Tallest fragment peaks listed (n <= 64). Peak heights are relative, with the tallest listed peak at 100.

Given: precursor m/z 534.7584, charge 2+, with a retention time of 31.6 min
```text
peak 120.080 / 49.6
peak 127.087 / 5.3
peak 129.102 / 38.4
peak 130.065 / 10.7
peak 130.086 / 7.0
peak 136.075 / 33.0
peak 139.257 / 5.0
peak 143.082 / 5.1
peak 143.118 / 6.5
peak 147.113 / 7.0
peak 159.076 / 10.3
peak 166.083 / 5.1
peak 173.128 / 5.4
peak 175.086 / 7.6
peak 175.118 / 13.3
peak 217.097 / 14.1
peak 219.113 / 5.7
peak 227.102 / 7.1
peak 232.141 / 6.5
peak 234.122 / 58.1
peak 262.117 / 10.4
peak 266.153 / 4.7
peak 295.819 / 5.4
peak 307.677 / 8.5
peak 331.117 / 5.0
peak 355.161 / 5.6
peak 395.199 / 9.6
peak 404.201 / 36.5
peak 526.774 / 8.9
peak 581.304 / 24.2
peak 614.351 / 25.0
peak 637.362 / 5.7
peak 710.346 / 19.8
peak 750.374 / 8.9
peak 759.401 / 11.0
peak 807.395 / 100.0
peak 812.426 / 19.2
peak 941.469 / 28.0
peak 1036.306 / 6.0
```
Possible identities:
  NFPESVYGR (99%)
Modified residues: none; Chemical formula: C48H69N13O15; Calculated monoisotopic mass: 1067.5036 Da; Error: -1.3 ppm; Source protein: Structural maintenance of chromosomes protein 1 (him-1, O01789); Organism: Caenorhabditis elegans; Order not shown by the fragments: N1-F2, S5-V6
Marked peaks:
807.395 → y7
234.122 → a2
120.080 → F immonium
404.201 → y7^2
136.075 → Y immonium
581.304 → y5
710.346 → y6
175.118 → y1
262.117 → b2
395.199 → y3
227.102 → int. PE
232.141 → y2

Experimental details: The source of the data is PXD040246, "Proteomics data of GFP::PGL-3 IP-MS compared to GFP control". The sample is from Caenorhabditis elegans. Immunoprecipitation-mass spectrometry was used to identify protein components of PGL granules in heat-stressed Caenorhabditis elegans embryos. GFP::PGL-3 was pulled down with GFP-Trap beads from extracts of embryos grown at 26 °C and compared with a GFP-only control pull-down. The sample: material: embryos; treatment: heat stress (26 °C); extract: GFP-Trap immunoprecipitation. Cleavage enzyme: trypsin. Mass spectrometer Orbitrap Exploris 480, fragmentation HCD.